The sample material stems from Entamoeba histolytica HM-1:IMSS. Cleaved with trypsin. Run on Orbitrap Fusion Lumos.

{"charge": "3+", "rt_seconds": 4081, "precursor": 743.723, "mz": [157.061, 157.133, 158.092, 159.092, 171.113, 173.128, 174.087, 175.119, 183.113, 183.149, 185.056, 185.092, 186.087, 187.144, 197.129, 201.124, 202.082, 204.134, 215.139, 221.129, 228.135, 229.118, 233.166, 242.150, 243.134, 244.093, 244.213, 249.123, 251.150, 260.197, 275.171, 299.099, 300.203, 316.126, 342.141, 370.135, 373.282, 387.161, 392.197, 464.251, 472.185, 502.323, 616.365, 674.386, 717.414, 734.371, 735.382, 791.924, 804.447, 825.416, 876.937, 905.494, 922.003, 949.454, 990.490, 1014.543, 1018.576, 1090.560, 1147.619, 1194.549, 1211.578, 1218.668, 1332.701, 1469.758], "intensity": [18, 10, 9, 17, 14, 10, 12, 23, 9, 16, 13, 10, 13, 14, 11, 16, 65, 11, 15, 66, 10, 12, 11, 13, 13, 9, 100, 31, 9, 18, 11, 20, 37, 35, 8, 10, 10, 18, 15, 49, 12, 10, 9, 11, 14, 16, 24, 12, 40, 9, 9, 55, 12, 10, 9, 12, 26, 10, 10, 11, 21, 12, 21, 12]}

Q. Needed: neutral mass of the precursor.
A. The neutral mass is 2228.147 Da, from (m/z − 1.00728) × 3.

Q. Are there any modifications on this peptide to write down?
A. Negative.

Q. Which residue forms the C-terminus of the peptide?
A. Lysine, written K.

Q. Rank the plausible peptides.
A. SNNAFILHNAELTSTNELLK (prob. 99%)

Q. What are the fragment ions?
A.
y2 260.197
y3 373.282
y3^2+ 187.144
y4 502.323
y5 616.365
y6 717.414
y7 804.447
y8 905.494
y9 1018.576
y10 1147.619
y11 1218.668
y12 1332.701
y13 1469.758
y13^2+ 735.382
y14^2+ 791.924
y16^2+ 922.003
y18^2+ 1014.543
b2 202.082
b3 316.126
b4 387.161
b11 1211.578
b2-NH3 185.056
b3-NH3 299.099
b4-NH3 370.135
b11-NH3 1194.549
a2 174.087
NA-CO internal 158.092
NA internal 186.087
LT-H2O internal 197.129
LT internal 215.139
EL internal 243.134
NE internal 244.093
LH internal 251.150

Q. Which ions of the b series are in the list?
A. b2, b3, b4 and b11.